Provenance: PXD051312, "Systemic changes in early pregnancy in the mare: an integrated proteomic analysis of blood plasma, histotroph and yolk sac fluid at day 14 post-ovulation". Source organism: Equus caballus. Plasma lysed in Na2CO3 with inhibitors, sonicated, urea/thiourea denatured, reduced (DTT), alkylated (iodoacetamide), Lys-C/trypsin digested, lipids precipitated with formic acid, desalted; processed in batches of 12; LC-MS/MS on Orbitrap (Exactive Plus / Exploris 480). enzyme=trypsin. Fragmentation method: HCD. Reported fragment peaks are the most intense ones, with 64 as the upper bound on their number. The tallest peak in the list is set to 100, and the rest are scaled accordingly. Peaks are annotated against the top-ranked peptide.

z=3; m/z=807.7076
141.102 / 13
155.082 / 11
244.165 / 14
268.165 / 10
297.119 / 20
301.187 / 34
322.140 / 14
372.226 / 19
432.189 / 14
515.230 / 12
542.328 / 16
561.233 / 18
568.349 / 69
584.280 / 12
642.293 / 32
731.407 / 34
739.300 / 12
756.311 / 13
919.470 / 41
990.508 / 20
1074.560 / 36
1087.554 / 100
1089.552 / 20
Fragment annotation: y2 at 244.165 | y3 at 301.187 | y4 at 372.226 | y6 at 568.349 | y7 at 731.407 | y9 at 919.470 | y10 at 990.508 | y11 at 1087.554 | b3-H2O at 297.119 | b5-H2O at 561.233 | GP internal at 155.082 | PVA internal at 268.165 | GYT internal at 322.140
Interpretation: EQGYTPSGTGNQNPAGMYPVAGPK
ID confidence: 0.90
PTMs: none
Monoisotopic mass: 2420.1067 Da
Explained intensity: 69%
Bond coverage: 8 of 23
Organism: Equus caballus
Observed mass: 2420.101 Da
Order taken from the database: E1-N13, G16-M17, P19-V20, P23-K24